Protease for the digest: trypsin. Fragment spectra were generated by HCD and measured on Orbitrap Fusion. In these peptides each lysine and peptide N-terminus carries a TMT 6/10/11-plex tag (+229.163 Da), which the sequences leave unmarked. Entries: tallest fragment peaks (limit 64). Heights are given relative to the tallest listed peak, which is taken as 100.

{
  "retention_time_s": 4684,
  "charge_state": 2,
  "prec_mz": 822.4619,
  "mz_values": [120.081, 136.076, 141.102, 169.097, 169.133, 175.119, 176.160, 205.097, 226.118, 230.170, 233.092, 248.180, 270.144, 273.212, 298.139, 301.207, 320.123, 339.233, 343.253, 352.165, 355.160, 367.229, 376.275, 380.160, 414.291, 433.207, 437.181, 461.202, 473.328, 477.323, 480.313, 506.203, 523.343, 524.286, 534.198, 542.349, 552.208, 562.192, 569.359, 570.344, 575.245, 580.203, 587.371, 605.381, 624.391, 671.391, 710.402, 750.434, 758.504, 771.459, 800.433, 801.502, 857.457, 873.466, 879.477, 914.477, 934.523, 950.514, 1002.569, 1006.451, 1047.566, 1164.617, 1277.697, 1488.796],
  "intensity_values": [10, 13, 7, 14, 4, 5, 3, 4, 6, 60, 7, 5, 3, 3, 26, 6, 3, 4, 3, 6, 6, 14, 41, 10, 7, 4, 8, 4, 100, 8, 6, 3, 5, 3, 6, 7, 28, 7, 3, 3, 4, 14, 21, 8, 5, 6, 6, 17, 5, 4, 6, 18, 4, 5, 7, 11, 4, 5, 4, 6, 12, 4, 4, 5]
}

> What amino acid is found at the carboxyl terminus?
Lysine [K].

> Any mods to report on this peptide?
The answer is no.

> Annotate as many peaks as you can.
376.275 → y1 +K
523.343 → y2 +F
624.391 → y3 +T
771.459 → y4 +F
934.523 → y5 +Y
1164.617 → y7 +TE
1277.697 → y8 +L
367.229 → b1 +H
480.313 → b2 +L
710.402 → b4 +TE
873.466 → b5 +Y
339.233 → a1
120.081 → imm. F
136.076 → imm. Y
230.170 → whole tag

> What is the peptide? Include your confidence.
HLTEYFTFK (confidence 0.99)

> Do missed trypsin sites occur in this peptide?
No site was missed.

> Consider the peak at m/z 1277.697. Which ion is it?
The peak at m/z 1277.697 is the ion y8, which here means the last 8 residues (LTEYFTFK), charge 1+.

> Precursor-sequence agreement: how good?
Error in ppm: -2.0 (calculated m/z 822.4635).